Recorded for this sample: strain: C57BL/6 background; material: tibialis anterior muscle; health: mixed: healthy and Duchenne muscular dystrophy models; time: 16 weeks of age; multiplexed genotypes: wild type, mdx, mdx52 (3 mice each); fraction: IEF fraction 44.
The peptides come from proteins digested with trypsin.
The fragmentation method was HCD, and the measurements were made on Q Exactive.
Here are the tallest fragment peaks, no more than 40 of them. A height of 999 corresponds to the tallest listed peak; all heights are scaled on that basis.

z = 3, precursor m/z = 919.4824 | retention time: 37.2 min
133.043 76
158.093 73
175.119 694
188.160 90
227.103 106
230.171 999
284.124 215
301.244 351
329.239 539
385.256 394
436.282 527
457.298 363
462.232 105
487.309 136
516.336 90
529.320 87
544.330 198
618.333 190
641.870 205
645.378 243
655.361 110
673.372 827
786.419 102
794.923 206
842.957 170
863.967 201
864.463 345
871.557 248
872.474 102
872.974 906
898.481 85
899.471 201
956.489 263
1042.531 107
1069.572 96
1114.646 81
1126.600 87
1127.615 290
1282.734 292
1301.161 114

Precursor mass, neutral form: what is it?
First m/z − 1.00728, then × 3: 2755.425 Da.

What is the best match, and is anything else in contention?
[TMT6plex]-VQSEPEGLGSTC[Carbamidomethyl]PAAGDK[TMT6plex]EPLR
Chance of being right: 99%
Could also be: none close

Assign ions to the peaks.
133.043 is imm(C(cam)); 158.093 is y(1)-NH3; 175.119 is y(1); 227.103 is int(EP); 230.171 is whole tag; 284.124 is int(PEG); 301.244 is a(1); 329.239 is b(1); 385.256 is y(3); 436.282 is y(5)++; 457.298 is b(2); 487.309 is int(K[TMT6plex]E); 516.336 is a(3); 544.330 is b(3); 641.870 is y(10)++; 645.378 is a(4); 655.361 is b(4)-H2O; 673.372 is b(4); 871.557 is y(5); 899.471 is b(6); 956.489 is b(7); 1042.531 is y(18)++; 1069.572 is b(8); 1114.646 is y(8); 1126.600 is b(9); 1282.734 is y(10)

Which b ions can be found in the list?
b1, b2, b3, b4, b6, b7, b8 and b9.

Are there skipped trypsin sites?
1, after K18.

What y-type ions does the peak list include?
y1, y3, y5, y8, y10 and y18.

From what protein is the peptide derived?
Paxillin (Pxn, A0A1D5RMM8), residues 474 to 495.